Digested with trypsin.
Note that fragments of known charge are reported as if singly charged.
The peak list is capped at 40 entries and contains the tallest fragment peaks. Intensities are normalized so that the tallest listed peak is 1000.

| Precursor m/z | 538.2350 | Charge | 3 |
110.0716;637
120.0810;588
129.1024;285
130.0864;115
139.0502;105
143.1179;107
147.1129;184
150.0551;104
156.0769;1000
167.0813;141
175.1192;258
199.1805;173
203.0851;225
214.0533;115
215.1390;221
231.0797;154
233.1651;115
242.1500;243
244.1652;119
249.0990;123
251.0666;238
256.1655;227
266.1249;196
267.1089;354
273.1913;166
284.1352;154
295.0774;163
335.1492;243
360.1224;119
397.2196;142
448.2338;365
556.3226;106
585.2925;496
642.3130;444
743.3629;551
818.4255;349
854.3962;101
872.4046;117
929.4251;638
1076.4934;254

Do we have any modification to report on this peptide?
Affirmative: oxidation on M1, oxidation on M2 and carbamidomethylation on C12.

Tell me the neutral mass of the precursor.
The neutral mass is 1611.683 Da, from (m/z − 1.00728) × 3.

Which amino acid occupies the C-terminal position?
R (arginine).

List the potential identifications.
1) M(+15.99)M(+15.99)EIFGETGHLC(+57.02)R (prob. 0.99)

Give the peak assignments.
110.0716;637 immonium H
120.0810;588 immonium F
129.1024;285 unassigned
130.0864;115 unassigned
139.0502;105 unassigned
143.1179;107 unassigned
147.1129;184 unassigned
150.0551;104 unassigned
156.0769;1000 unassigned
167.0813;141 unassigned
175.1192;258 y1
199.1805;173 unassigned
203.0851;225 unassigned
214.0533;115 unassigned
215.1390;221 unassigned
231.0797;154 b2-CH4SO
233.1651;115 unassigned
242.1500;243 unassigned
244.1652;119 unassigned
249.0990;123 unassigned
251.0666;238 unassigned
256.1655;227 unassigned
266.1249;196 unassigned
267.1089;354 unassigned
273.1913;166 unassigned
284.1352;154 unassigned
295.0774;163 b2
335.1492;243 y2
360.1224;119 b3-CH4SO
397.2196;142 unassigned
448.2338;365 y3
556.3226;106 unassigned
585.2925;496 y4
642.3130;444 y5
743.3629;551 y6
818.4255;349 unassigned
854.3962;101 y7-H2O
872.4046;117 y7
929.4251;638 y8
1076.4934;254 y9

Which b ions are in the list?
b2.

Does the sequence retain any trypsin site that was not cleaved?
Zero.

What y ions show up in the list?
y1, y2, y3, y4, y5, y6, y7, y8 and y9.